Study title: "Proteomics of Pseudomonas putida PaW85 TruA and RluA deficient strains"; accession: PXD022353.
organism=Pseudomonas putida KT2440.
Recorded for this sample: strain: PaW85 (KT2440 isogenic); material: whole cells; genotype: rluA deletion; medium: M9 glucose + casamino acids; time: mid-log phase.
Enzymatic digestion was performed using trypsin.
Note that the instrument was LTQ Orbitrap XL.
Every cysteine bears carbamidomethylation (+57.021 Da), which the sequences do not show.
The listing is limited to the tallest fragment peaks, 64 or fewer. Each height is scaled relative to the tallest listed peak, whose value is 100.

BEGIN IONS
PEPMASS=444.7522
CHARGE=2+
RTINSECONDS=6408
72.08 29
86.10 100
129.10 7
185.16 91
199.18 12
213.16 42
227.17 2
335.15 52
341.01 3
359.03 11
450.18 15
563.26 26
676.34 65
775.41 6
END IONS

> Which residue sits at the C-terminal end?
Arginine (R).

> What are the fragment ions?
y2 +CR at 335.15, y3 +D at 450.18, y4 +L at 563.26, y5 +I at 676.34, y6 +V at 775.41, b2 +LV at 213.16, a2 at 185.16, internal-IL-CO at 199.18, internal-IL at 227.17, imm V at 72.08, imm L/I at 86.10

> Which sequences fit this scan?
LVILDCR [0.99]

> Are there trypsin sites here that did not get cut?
No site was missed.

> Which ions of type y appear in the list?
y2, y3, y4, y5 and y6.

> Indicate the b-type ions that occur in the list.
b2.

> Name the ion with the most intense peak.
The m/z 86.10 peak is imm L/I, meaning the immonium ion of leucine or isoleucine.